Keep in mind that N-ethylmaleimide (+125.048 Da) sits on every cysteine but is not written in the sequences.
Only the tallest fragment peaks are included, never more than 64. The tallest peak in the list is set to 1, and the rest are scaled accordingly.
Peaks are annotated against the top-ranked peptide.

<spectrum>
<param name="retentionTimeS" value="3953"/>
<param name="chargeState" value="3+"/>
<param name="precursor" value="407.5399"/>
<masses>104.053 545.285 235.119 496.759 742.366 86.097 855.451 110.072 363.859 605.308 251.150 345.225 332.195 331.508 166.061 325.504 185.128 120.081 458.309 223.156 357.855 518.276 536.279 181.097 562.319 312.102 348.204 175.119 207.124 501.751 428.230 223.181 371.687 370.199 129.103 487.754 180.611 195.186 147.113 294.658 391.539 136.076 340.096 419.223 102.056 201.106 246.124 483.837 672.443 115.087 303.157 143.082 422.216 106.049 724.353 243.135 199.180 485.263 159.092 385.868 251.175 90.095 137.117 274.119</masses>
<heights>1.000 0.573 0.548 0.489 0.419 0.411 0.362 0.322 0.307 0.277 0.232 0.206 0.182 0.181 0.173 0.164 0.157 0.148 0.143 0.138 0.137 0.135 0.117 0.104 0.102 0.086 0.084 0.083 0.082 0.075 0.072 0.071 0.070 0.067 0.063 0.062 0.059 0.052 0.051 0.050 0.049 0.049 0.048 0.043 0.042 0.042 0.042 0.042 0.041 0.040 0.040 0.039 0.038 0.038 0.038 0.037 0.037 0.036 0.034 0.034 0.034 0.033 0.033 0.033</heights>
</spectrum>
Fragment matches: y1 +R(+10) 185.128; y2 +F 332.195; y3 +W 518.276; y4 +S 605.308; y4++ 303.157; y5 +H 742.366; y5++ 371.687; y6 +L 855.451; y6++ 428.230; y7++ +H 496.759; y7+++ 331.508; y8++ +P 545.285; y8+++ 363.859; y5-H2O 724.353; y6-H2O++ 419.223; y7-H2O++ 487.754; y8-H2O++ 536.279; a2 201.106; int PH-CO 207.124; int HL-CO 223.156; int PH 235.119; int SW-CO 246.124; int HL 251.150; int SW 274.119; int PHL 348.204; int PHLH 485.263; imm L/I 86.097; imm M 104.053; imm H 110.072; imm F 120.081; imm W 159.092
Hits:
1. MPHLHSWFR(+10), probability 0.99
Mods: a heavy SILAC label on R9
Error: +2.5 ppm
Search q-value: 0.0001
Protein match: Serine/threonine-protein kinase polo (polo, P52304)
Location: 489-497
Species: Drosophila melanogaster
Residues the ladder does not order: none

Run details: The sample originates from Drosophila melanogaster. Digestion was done with trypsin. Spectra were acquired by HCD fragmentation; the instrument was Q Exactive Plus.